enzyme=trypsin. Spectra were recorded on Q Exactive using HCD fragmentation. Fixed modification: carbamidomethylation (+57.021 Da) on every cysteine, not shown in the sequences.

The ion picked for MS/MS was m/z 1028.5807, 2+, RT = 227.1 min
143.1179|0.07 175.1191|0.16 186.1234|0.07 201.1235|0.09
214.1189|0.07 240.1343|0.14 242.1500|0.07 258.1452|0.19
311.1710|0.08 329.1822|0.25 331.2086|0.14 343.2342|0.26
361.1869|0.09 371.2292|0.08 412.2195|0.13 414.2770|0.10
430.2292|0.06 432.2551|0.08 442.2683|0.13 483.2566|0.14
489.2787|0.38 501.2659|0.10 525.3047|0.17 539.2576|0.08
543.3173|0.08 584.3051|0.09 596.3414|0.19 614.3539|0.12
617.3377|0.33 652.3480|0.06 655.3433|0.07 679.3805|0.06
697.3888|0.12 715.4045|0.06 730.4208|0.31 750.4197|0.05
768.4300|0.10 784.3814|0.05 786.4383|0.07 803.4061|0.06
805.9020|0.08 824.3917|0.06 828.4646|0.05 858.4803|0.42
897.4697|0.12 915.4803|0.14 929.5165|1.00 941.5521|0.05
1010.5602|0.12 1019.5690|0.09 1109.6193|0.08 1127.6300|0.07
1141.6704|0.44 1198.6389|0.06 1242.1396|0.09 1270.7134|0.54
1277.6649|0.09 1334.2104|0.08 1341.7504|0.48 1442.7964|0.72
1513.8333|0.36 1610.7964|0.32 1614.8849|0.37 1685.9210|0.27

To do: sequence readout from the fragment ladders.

The precursor's neutral mass is 2055.147 Da, given m/z 1028.5807 and charge 2+.

y series from the C-terminal end, starting value H2O + H+ (19.018):
y1 175.1191: +156.1013 = R
y? 331.2086: +156.0895 = a mass that would fit R, or G + V
y? 432.2551: +101.0465 = T
y? 489.2787: +57.0236 = G
y? 617.3377: +128.0590 = Q
y? 730.4208: +113.0831 = L/I
y? 858.4803: +128.0595 = Q
y? 929.5165: +71.0362 = A
y? 1141.6704: +212.1539 = a mass that would fit L/I + V
y? 1270.7134: +129.0430 = E
y? 1341.7504: +71.0370 = A
y? 1442.7964: +101.0460 = T
y? 1513.8333: +71.0369 = A
y? 1614.8849: +101.0516 = T
y? 1685.9210: +71.0361 = A
Going from the last y ion to the whole peptide (MH+): 370.23 = an unresolved gap

With a proton (1.007) as the starting point, the b ladder from the N-terminus reads:
b2 201.1235: +200.1162 = a mass that would fit L/I + S, or T + V
b3 258.1452: +57.0217 = G
b4 371.2292: +113.0840 = L/I
b5 442.2683: +71.0391 = A
b6 543.3173: +101.0490 = T
b7 614.3539: +71.0366 = A
b8 715.4045: +101.0506 = T
b9 786.4383: +71.0338 = A
b10 915.4803: +129.0420 = E
b12 1127.6300: +212.1497 = a mass that would fit L/I + V

So far the sequence reads (200.1162 Da)GLATATAE(212.1497 Da)AQLQGT(156.0895 Da)R, with masses in place of the unread parts. I and L are not distinguished.

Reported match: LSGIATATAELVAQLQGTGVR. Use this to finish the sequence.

LS weighs 200.116, for the gap of 200.1162.
LV weighs 212.152, for the gap of 212.1497.
GV weighs 156.090, for the gap of 156.0895.
The whole peptide comes to 2055.132 Da, against 2055.147 measured.

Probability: 0.90
Annotation:
y9+: 929.5165
y14+: 1442.7964
y12+: 1270.7134
y13+: 1341.7504
y11+: 1141.6704
y8+: 858.4803
y5+: 489.2787
y16+: 1614.8849
y15+: 1513.8333
y6+: 617.3377
y7+: 730.4208
y17+: 1685.9210
a4+: 343.2342
int(SGIA): 329.1822
b3+: 258.1452
b7-H2O+: 596.3414
b6-H2O+: 525.3047
y1+: 175.1191
b3-H2O+: 240.1343
b10+: 915.4803
y3+: 331.2086
b5+: 442.2683
b10-H2O+: 897.4697
b7+: 614.3539
b11-H2O+: 1010.5602
b8-H2O+: 697.3888
b9-H2O+: 768.4300
b2+: 201.1235
parent-H2O++: 1019.5690
b4+: 371.2292
y4+: 432.2551
b12-H2O+: 1109.6193
b6+: 543.3173
int(QL): 242.1500
b9+: 786.4383
b12+: 1127.6300
b8+: 715.4045